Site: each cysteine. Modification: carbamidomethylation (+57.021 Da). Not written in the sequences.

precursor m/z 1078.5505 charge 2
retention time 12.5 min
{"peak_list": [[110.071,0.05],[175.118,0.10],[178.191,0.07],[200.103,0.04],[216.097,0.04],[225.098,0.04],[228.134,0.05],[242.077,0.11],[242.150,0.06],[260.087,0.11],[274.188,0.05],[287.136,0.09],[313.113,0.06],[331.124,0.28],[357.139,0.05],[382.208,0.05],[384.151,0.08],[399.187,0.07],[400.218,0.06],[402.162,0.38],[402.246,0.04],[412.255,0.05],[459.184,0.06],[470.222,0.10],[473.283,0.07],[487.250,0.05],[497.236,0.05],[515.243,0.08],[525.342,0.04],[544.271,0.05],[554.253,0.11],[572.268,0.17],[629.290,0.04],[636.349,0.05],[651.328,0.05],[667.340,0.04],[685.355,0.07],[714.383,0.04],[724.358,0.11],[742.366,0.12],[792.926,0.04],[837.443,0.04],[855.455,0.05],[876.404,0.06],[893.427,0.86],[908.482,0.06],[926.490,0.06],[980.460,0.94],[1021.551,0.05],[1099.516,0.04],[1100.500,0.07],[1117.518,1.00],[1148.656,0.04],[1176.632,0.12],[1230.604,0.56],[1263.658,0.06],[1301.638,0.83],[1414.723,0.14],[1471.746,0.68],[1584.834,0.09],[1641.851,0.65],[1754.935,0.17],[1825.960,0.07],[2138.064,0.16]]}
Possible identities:
  DSGAALGLGIALHSPCYAQVR (confidence 0.99)
Modified residues: only the fixed ones; Formula: C93H150N28O29S; Intensity explained: 91%; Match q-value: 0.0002; Order taken from the database: D1-G3, P15-C16
Peak identities: 110.071 -> immonium H | 175.118 -> y(1) | 200.103 -> int(AQ) | 216.097 -> int(SGA) | 225.098 -> int(HS) | 228.134 -> int(QV) | 242.077 -> b(3)-H2O | 242.150 -> int(ALG) | 260.087 -> b(3) | 274.188 -> y(2) | 287.136 -> int(SGAA) | 313.113 -> b(4)-H2O | 331.124 -> b(4) | 384.151 -> b(5)-H2O | 402.162 -> b(5) | 402.246 -> y(3) | 473.283 -> y(4) | 487.250 -> a(6) | 497.236 -> b(6)-H2O | 515.243 -> b(6) | 544.271 -> a(7) | 554.253 -> b(7)-H2O | 572.268 -> b(7) | 636.349 -> y(5) | 651.328 -> y(11)²⁺ | 667.340 -> b(8)-H2O | 685.355 -> b(8) | 724.358 -> b(9)-H2O | 742.366 -> b(9) | 792.926 -> y(14)²⁺ | 837.443 -> b(10)-H2O | 855.455 -> b(10) | 876.404 -> y(7)-NH3 | 893.427 -> y(7) | 908.482 -> b(11)-H2O | 926.490 -> b(11) | 980.460 -> y(8) | 1099.516 -> y(9)-H2O | 1100.500 -> y(9)-NH3 | 1117.518 -> y(9) | 1176.632 -> b(13) | 1230.604 -> y(10) | 1263.658 -> b(14) | 1301.638 -> y(11) | 1414.723 -> y(12) | 1471.746 -> y(13) | 1584.834 -> y(14) | 1641.851 -> y(15) | 1754.935 -> y(16) | 1825.960 -> y(17)

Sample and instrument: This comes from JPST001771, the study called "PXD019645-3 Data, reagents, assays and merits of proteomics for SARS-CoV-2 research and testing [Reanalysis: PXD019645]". Recorded for this sample: material: cells. The proteins were cleaved with trypsin. MS instrument: Orbitrap Fusion Lumos.